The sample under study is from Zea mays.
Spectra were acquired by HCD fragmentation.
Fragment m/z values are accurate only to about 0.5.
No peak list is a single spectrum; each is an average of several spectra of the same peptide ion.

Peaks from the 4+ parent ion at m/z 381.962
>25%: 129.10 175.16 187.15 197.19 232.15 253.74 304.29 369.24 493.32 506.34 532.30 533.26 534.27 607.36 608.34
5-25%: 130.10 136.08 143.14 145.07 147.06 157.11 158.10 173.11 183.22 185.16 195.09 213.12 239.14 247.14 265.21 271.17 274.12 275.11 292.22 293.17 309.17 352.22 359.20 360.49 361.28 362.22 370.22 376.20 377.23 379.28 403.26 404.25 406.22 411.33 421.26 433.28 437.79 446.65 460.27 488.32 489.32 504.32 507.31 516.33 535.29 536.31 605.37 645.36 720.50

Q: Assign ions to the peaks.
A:
y1 +R	175.16
y2 +G	232.15
y3 +H	369.24
y4 +H	506.34
y4²⁺	253.74
y5 +T	607.36
y5²⁺	304.29
y6 +I	720.50
y7²⁺ +T	411.33
b2 +KY	292.22
b3 +E	421.26
b4 +L	534.27
y1-H2O	157.11
y1-NH3	158.10
y4-H2O	488.32
y4-NH3	489.32
b4-H2O	516.33
b3-H2O or b7²⁺	403.26
imm. Y	136.08
y3 iso1	370.22
y4 iso1	507.31
b4 iso1	535.29
y5 iso1	608.34

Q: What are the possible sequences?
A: KYELVATITHHGR (0.99)